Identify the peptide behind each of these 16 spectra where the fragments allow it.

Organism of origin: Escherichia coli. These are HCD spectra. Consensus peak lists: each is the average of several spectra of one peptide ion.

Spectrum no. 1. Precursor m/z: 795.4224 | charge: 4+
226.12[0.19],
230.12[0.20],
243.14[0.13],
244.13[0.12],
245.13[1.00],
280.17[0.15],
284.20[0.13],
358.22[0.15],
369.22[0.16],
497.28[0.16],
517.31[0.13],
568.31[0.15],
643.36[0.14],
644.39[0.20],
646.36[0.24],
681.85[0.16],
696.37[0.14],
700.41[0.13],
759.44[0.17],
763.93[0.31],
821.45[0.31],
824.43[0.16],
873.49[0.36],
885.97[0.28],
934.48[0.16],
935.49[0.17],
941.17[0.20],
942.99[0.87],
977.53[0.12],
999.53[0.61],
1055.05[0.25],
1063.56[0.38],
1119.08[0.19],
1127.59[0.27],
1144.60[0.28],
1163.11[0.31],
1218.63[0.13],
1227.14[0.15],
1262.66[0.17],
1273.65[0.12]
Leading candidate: LMIPSLAQAQQLNEDQIQELRDIVAWR, 0.99
Formula: C139H228N40O43S
Theoretical neutral mass: 3177.6605 Da
Protein match: Soluble lytic murein transglycosylase (slt, P0AGC3)
Protein positions: 262-288
Peaks accounted for:
  243.14 internal-EL
  245.13 b2+
  284.20 internal-IVA
  358.22 b3+
  369.22 internal-PSLA
  497.28 internal-PSLAQ
  568.31 internal-PSLAQA
  643.36 y10++
  644.39 y5+
  763.93 y12++
  821.45 y13++
  885.97 y14++
  934.48 y15-NH3++
  941.17 y24+++
  942.99 y15++
  999.53 y16++
  1055.05 y17-NH3++
  1063.56 y17++
  1119.08 y18-NH3++
  1127.59 y18++
  1163.11 y19++
  1218.63 y20-NH3++
  1227.14 y20++
  1262.66 y21++

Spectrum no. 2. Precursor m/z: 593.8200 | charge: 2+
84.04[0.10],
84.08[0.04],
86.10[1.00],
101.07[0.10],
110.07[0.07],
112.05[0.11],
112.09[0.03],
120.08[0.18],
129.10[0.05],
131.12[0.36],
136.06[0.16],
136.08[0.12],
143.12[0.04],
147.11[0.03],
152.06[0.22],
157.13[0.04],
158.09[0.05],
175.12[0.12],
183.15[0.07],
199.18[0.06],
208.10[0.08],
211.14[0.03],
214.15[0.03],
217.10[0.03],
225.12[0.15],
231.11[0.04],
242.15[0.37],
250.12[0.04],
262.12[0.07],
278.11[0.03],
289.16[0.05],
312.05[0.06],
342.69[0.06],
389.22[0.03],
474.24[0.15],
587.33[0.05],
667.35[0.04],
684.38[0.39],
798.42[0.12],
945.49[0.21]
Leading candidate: LQFNPLGQGGR, 0.99
Formula: C52H83N17O15
Theoretical neutral mass: 1185.6255 Da
Peaks accounted for:
  84.04 Q-NH3 immonium
  86.10 L/I immonium
  101.07 Q immonium
  112.09 R-NH3 immonium
  120.08 F immonium
  158.09 y1-NH3+
  175.12 y1+
  183.15 internal-PL-CO
  211.14 internal-PL
  214.15 a2+
  225.12 b2-NH3+
  242.15 b2+
  262.12 internal-FN
  289.16 y3+
  342.69 y7++
  389.22 b3+
  474.24 y5+
  587.33 y6+
  667.35 y7-NH3+
  684.38 y7+
  798.42 y8+
  945.49 y9+

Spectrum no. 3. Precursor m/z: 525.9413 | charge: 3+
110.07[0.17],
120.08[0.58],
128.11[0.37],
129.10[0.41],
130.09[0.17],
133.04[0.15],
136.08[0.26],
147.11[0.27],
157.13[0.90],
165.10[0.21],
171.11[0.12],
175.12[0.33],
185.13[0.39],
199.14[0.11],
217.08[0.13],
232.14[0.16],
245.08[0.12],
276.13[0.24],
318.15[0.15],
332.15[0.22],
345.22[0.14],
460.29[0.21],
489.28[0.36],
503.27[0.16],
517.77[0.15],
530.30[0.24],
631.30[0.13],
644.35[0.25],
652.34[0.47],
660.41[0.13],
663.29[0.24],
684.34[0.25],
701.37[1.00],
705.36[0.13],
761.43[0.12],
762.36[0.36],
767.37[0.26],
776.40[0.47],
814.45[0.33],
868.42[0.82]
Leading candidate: M(+15.99)KQVC(+57.02)VLGNGQLGR, 0.99
Formula: C64H114N22O20S2
Theoretical neutral mass: 1574.8021 Da
Protein match: N5-carboxyaminoimidazole ribonucleotide synthase (purK, P09029)
Protein positions: 1-14
Peaks accounted for:
  133.04 C(cam) immonium
  175.12 y1+
  232.14 y2+
  332.15 b5++
  345.22 y3+
  530.30 y5+
  644.35 y6+
  663.29 b5+
  684.34 y7-NH3+
  701.37 y7+
  762.36 b6+
  814.45 y8+

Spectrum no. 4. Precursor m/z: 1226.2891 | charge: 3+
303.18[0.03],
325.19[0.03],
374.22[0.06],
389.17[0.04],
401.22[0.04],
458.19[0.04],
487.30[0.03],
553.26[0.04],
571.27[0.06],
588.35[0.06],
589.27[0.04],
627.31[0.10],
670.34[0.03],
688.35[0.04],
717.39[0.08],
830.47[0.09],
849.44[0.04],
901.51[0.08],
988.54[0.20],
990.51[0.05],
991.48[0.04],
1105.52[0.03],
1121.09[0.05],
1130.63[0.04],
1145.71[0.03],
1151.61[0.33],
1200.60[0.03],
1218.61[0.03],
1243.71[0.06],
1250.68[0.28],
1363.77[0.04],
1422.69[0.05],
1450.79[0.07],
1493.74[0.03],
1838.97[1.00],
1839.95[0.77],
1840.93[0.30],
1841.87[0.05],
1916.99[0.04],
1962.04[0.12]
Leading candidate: MFELYPEQRAEGEILLDGDNILTNSQDIALLR, 0.60; something else, 0.40
Peaks accounted for:
  589.27 b9-NH3++
  1130.63 y10+
  1243.71 y11+

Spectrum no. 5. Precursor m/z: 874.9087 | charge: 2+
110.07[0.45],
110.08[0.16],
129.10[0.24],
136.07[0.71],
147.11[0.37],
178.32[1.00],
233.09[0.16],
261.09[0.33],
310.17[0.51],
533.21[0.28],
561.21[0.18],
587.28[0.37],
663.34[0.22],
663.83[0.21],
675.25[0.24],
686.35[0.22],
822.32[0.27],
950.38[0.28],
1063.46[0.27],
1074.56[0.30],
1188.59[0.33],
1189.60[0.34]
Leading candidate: MEYHNFQLVNYYK, 0.99
Formula: C82H113N19O22S
Theoretical neutral mass: 1747.8028 Da
Protein match: Adenylosuccinate synthetase (purA, P0A7D4)
Protein positions: 166-178
Peaks accounted for:
  110.07 H immonium
  129.10 y1-H2O+
  136.07 Y immonium
  147.11 y1+
  233.09 a2+
  261.09 b2+
  310.17 y2+
  533.21 a4+
  561.21 b4+
  587.28 y4+
  663.34 y10++
  663.83 y10++ M+1
  675.25 b5+
  686.35 y5+
  822.32 b6+
  950.38 b7+
  1063.46 b8+
  1074.56 y8+
  1188.59 y9+
  1189.60 y9+ M+1

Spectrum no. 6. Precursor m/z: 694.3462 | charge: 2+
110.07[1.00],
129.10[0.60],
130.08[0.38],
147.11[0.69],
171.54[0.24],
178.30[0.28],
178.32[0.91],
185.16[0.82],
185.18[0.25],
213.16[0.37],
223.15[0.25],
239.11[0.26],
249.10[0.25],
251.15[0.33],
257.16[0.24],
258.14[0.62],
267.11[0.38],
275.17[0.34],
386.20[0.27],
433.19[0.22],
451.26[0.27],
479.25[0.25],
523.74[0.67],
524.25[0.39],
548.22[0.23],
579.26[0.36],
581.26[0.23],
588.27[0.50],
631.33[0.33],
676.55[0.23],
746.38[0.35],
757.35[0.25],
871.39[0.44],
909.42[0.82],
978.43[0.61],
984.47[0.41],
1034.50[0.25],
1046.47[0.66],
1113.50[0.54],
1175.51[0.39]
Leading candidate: LVEHYDNIEQK, 0.99
Formula: C61H94N16O21
Theoretical neutral mass: 1386.6779 Da
Protein match: Proline/betaine transporter (proP, P0C0L7)
Protein positions: 463-473
Peaks accounted for:
  110.07 H immonium
  129.10 y1-H2O+
  130.08 y1-NH3+
  147.11 y1+
  185.16 a2+
  213.16 b2+
  239.11 internal-EH-CO
  249.10 internal-EH-H2O
  257.16 y2-H2O+
  258.14 y2-NH3+
  267.11 internal-EH
  275.17 y2+
  386.20 y3-H2O+
  451.26 a4+
  479.25 b4+
  523.74 y8++
  524.25 y8++ M+1
  579.26 y9-H2O++
  588.27 y9++
  631.33 y5+
  746.38 y6+
  757.35 b6+
  871.39 b7+
  909.42 y7+
  984.47 b8+
  1046.47 y8+
  1113.50 b9+
  1175.51 y9+

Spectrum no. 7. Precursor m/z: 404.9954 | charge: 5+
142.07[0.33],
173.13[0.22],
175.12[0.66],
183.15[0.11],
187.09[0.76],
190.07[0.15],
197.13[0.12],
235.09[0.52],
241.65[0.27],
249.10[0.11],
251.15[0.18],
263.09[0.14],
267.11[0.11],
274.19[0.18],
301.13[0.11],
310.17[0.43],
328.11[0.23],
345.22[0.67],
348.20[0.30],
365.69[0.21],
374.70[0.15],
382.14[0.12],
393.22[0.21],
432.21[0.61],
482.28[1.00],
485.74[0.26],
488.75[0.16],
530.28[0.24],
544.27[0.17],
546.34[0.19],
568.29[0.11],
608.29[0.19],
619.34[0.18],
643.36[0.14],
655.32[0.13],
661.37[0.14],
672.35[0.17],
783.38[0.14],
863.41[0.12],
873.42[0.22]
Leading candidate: MMPLHYGSQIDEHHAVR, 0.99
Formula: C87H133N27O25S2
Theoretical neutral mass: 2019.9407 Da
Protein match: Aminomethyltransferase (gcvT, P27248)
Protein positions: 25-41
Peaks accounted for:
  175.12 y1+
  235.09 a2+
  241.65 y4++
  249.10 internal-EH-H2O
  251.15 internal-LH
  263.09 b2+
  267.11 internal-EH
  274.19 y2+
  301.13 internal-HY
  310.17 y5++
  345.22 y3+
  348.20 internal-PLH
  365.69 y6-H2O++
  374.70 y6++
  382.14 internal-DEH
  432.21 y7++
  482.28 y4+
  488.75 y8++
  544.27 y9-NH3++
  568.29 internal-PLHYG
  619.34 y5+
  655.32 internal-PLHYGS
  863.41 y7+

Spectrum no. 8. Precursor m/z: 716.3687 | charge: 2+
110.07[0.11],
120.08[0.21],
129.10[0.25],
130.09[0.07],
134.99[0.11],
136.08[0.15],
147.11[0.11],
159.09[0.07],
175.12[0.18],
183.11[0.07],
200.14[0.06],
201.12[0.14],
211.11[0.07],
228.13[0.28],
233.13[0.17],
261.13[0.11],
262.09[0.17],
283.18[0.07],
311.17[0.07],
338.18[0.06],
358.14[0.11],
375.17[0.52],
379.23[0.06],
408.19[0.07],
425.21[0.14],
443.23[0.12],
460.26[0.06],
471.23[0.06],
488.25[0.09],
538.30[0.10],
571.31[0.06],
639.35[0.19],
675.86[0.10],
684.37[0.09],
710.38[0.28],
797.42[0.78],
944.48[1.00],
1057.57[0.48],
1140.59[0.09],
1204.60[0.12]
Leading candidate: LNM(+15.99)LFSATLSYR, 0.99
Formula: C64H102N16O19S
Theoretical neutral mass: 1430.7228 Da
Protein match: ATP-dependent RNA helicase RhlB (rhlB, P0A8J8)
Protein positions: 193-204
Peaks accounted for:
  120.08 F immonium
  136.08 Y immonium
  175.12 y1+
  183.11 internal-LS-H2O
  200.14 a2+
  201.12 internal-LS
  211.11 b2-NH3+
  228.13 b2+
  233.13 internal-M(+15.99)L-CO
  261.13 internal-M(+15.99)L
  262.09 internal-NM(+15.99)
  311.17 b3-CH4SO+
  338.18 y2+
  358.14 b3-NH3+
  375.17 b3+
  408.19 y3-NH3+
  425.21 y3+
  460.26 a4+
  471.23 b4-NH3+
  488.25 b4+
  538.30 y4+
  639.35 y5+
  684.37 precursor-CH4SO++
  710.38 y6+
  797.42 y7+
  944.48 y8+
  1057.57 y9+
  1140.59 y10-CH4SO+
  1204.60 y10+

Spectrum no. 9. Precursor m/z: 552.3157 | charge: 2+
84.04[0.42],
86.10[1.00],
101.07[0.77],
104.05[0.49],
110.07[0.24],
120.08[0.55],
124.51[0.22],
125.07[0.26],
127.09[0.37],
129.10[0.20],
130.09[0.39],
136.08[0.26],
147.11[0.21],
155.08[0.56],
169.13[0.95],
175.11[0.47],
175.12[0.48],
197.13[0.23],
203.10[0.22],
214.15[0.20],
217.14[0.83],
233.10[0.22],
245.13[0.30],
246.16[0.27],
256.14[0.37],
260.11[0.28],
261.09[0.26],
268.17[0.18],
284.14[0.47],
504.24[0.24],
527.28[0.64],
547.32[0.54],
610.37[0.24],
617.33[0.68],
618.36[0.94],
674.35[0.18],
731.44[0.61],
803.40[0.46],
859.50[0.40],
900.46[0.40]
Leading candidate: LMQIAGTTLR, 0.99
Formula: C47H86N14O14S
Theoretical neutral mass: 1102.6169 Da
Protein match: HTH-type transcriptional repressor ComR (comR, P75952)
Protein positions: 194-203
Peaks accounted for:
  84.04 Q-NH3 immonium
  86.10 L/I immonium
  101.07 Q immonium
  104.05 M immonium
  175.12 y1+
  217.14 a2+
  245.13 b2+
  547.32 y5+
  618.36 y6+
  731.44 y7+
  859.50 y8+

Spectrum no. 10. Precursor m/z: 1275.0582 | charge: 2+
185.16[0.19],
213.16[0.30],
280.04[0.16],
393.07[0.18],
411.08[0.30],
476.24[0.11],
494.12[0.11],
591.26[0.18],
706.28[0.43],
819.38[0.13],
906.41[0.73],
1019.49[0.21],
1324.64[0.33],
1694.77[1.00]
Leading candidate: LVM(+15.99)SC(+57.02)M(+15.99)TPASDGTFISIDDEEAK, 0.90
Formula: C105H169N25O42S3
Theoretical neutral mass: 2548.1019 Da
Protein match: NADH-quinone oxidoreductase subunit G (nuoG, P33602)
Protein positions: 63-85
Peaks accounted for:
  185.16 a2+
  213.16 b2+
  476.24 y4+
  591.26 y5+
  706.28 y6+
  819.38 y7+
  906.41 y8+
  1019.49 y9+
  1324.64 y12+
  1694.77 y16+

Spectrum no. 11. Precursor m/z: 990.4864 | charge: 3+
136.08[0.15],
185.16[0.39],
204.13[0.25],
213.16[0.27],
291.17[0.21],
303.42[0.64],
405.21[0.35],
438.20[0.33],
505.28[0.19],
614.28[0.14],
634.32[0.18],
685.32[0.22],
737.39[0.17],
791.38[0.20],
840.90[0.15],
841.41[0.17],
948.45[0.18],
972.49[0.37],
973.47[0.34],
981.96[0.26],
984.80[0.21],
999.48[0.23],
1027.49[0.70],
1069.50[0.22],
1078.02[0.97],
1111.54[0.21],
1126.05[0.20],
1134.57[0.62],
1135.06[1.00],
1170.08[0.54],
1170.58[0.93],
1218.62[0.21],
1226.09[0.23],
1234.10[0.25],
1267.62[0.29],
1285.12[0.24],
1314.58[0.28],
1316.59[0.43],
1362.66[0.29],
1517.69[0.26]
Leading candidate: LSSNTQALTGTNTGGAIDGVSATDRSPYSK, 0.90
Formula: C122H201N37O49
Theoretical neutral mass: 2968.4374 Da
Peaks accounted for:
  136.08 Y immonium
  614.28 b6-NH3+
  634.32 y12++
  685.32 b7-NH3+
  737.39 y6+
  840.90 y17++
  841.41 y17++ M+1
  948.45 y19++
  984.80 precursor-NH3+++
  1027.49 y21++
  1069.50 y22-NH3++
  1078.02 y22++
  1111.54 y10+
  1126.05 y23-NH3++
  1134.57 y23++
  1135.06 y23++ M+1
  1170.08 y24++
  1170.58 b12-H2O+
  1234.10 y25++
  1267.62 y12+

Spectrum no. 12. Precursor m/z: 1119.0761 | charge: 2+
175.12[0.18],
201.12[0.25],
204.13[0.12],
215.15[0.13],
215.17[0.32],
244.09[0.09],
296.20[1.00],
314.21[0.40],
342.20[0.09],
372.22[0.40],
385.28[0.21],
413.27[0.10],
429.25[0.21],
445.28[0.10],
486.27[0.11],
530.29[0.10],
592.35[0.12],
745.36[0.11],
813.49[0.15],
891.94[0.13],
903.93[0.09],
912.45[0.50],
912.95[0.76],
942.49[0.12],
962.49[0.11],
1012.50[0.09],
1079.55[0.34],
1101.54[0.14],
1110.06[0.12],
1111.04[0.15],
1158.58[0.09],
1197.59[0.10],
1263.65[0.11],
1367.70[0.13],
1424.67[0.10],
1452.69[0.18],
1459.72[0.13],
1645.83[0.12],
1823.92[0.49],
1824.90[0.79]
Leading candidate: LSLVPYGN(+0.98)EAIHVDELNPAGK, 0.90
Formula: C100H157N25O33
Theoretical neutral mass: 2236.1376 Da
Protein match: Inner membrane protein YccF (yccF, P0AB12)
Protein positions: 47-67
Peaks accounted for:
  201.12 b2+
  204.13 y2+
  296.20 b3-H2O+
  314.21 b3+
  372.22 y4+
  385.28 a4+
  413.27 b4+
  486.27 y5+
  745.36 y14-H2O++
  903.93 y17-H2O++
  912.95 y17++
  942.49 y9+
  962.49 y18++
  1079.55 y10+
  1110.06 precursor-H2O++
  1158.58 b11+
  1263.65 y12+
  1824.90 y17+

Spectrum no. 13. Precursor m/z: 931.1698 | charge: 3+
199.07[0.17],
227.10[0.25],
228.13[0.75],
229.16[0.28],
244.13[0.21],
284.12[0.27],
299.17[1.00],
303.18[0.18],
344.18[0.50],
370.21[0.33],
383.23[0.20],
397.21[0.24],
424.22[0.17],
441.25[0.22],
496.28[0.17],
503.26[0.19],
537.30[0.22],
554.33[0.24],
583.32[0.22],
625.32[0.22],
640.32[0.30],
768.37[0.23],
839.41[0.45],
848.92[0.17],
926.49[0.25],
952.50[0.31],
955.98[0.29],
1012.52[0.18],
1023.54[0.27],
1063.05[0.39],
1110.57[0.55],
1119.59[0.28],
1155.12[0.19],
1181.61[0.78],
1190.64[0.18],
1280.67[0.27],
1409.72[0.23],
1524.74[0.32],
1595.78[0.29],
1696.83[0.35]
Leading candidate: LNALAAITLTLTADEVASALAQHAEQR, 0.99
Formula: C120H203N35O41
Theoretical neutral mass: 2790.4876 Da
Peaks accounted for:
  228.13 b2+
  299.17 b3+
  303.18 y2+
  370.21 internal-NALA
  503.26 y4+
  537.30 b6-NH3+
  554.33 b6+
  640.32 y5+
  768.37 y6+
  839.41 y7+
  848.92 y16++
  952.50 y8+
  955.98 y18++
  1012.52 y19++
  1023.54 y9+
  1063.05 y20++
  1110.57 y10+
  1119.59 y21++
  1155.12 y22++
  1181.61 y11+
  1190.64 y23++
  1280.67 y12+
  1409.72 y13+
  1524.74 y14+
  1595.78 y15+
  1696.83 y16+

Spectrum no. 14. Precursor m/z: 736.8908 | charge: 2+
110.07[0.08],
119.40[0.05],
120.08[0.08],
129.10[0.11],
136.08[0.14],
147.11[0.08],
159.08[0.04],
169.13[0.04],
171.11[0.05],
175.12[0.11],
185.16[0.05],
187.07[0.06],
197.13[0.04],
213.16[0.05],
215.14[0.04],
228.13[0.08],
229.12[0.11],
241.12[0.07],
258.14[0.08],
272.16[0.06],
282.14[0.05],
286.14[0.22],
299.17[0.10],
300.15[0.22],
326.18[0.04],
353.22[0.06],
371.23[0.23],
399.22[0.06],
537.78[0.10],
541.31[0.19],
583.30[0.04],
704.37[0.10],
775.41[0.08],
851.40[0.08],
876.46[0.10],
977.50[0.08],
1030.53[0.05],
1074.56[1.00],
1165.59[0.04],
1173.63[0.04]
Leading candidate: LN(+0.98)AVPTTAYPTPAR, 0.99
Formula: C66H105N17O21
Theoretical neutral mass: 1471.7671 Da
Protein match: dTDP-4-dehydrorhamnose reductase (rfbD, P37760)
Protein positions: 246-259
Peaks accounted for:
  136.08 Y immonium
  159.08 internal-N(+0.98)A-CO
  169.13 internal-VP-CO
  171.11 internal-AV
  175.12 y1+
  187.07 internal-N(+0.98)A
  197.13 internal-VP
  229.12 b2+
  272.16 a3+
  282.14 b3-H2O+
  286.14 internal-N(+0.98)AV
  300.15 b3+
  326.18 y3-NH3+
  371.23 a4+
  399.22 b4+
  537.78 y10++
  541.31 y5+
  704.37 y6+
  775.41 y7+
  876.46 y8+
  977.50 y9+
  1074.56 y10+
  1173.63 y11+

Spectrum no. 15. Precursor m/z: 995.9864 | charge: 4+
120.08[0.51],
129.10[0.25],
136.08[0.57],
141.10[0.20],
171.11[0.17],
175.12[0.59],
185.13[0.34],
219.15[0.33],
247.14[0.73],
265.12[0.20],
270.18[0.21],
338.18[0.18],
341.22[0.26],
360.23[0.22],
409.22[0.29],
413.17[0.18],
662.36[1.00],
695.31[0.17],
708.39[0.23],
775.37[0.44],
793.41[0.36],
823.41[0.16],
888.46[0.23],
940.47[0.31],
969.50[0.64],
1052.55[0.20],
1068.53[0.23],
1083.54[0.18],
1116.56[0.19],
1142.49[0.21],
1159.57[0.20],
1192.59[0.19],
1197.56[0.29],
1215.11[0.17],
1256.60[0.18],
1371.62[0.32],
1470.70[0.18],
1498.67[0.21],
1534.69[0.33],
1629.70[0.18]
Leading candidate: LWAN(+0.98)VTIYHEIQIGQNC(+57.02)LIQSGTVVGADGFGYANDR, 0.35; LWANVTIYHEIQIGQN(+0.98)C(+57.02)LIQSGTVVGADGFGYANDR, 0.20; something else, 0.45
The fragments leave the site open.
Peaks accounted for under the best match:
  120.08 F immonium
  136.08 Y immonium
  175.12 y1+
  695.31 y6+
  1142.49 y11+
  1256.60 y24++
  1498.67 y15+

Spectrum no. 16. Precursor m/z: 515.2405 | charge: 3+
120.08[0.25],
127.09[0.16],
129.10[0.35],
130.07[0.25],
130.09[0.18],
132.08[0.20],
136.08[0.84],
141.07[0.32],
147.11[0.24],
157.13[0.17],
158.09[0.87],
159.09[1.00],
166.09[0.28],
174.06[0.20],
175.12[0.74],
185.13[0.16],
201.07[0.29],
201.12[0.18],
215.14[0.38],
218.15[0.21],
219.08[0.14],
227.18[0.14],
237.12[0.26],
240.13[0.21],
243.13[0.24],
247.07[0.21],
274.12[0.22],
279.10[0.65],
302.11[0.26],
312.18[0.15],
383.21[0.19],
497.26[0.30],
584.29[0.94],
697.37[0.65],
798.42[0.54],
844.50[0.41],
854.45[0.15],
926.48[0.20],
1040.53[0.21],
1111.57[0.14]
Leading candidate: MDWANQTLSNAHR, 0.99
Formula: C64H98N22O21S
Theoretical neutral mass: 1542.6998 Da
Protein match: Glutathione S-transferase GstB (gstB, P0ACA7)
Protein positions: 99-111
Peaks accounted for:
  158.09 y1-NH3+
  159.09 W immonium
  175.12 y1+
  201.12 internal-LS
  215.14 internal-TL
  219.08 a2+
  247.07 b2+
  274.12 internal-DW-CO
  302.11 internal-DW
  312.18 y2+
  383.21 y3+
  497.26 y4+
  584.29 y5+
  697.37 y6+
  798.42 y7+
  926.48 y8+
  1040.53 y9+
  1111.57 y10+